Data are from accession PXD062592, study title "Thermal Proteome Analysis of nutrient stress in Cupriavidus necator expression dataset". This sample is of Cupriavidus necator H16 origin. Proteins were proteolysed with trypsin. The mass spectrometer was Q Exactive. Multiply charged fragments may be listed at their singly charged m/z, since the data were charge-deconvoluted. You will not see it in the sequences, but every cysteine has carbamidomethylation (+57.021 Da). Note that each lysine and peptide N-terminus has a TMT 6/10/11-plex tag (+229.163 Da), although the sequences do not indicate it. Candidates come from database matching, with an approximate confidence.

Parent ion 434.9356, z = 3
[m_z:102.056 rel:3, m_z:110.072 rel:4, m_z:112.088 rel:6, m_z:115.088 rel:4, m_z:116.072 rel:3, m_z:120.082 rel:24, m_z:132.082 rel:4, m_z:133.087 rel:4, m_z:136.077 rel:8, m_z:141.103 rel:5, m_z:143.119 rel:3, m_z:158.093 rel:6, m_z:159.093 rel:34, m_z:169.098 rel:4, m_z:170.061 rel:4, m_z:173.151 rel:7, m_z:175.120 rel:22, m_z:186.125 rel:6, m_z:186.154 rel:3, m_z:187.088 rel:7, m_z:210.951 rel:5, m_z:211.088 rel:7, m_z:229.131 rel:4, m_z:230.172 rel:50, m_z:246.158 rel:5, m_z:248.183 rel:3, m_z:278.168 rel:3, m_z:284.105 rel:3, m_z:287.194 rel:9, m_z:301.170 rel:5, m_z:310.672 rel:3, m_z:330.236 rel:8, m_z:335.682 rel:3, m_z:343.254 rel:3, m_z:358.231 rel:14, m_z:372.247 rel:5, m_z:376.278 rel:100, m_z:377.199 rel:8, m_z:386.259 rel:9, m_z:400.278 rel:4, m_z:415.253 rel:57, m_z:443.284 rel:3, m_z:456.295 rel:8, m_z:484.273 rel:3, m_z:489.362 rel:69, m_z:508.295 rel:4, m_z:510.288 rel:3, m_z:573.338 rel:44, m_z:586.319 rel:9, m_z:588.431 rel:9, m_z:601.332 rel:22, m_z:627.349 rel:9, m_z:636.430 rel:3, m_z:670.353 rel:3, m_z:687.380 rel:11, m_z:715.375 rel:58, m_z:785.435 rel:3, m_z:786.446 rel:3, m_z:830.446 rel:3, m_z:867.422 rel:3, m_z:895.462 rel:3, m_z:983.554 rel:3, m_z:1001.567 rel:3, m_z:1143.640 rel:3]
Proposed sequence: GAGWNVIK
Conf.: 0.99
Modifications: only the fixed ones
Chemical formula: C55[13C]8H101N13[15N]2O14
Error: -0.9 ppm
Intensity explained: 65%
Bond coverage: 7 of 7
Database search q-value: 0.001
Observed mass: 1301.785 Da
Order taken from the database: none
Peak assignments:
- y1, 376.278
- y2, 489.362
- y3, 588.431
- b1, 287.194
- b2, 358.231
- b3, 415.253
- b4, 601.332
- b5, 715.375
- a2, 330.236
- a4, 573.338
- a5, 687.380
- W immonium, 159.093
- tag ion, 230.172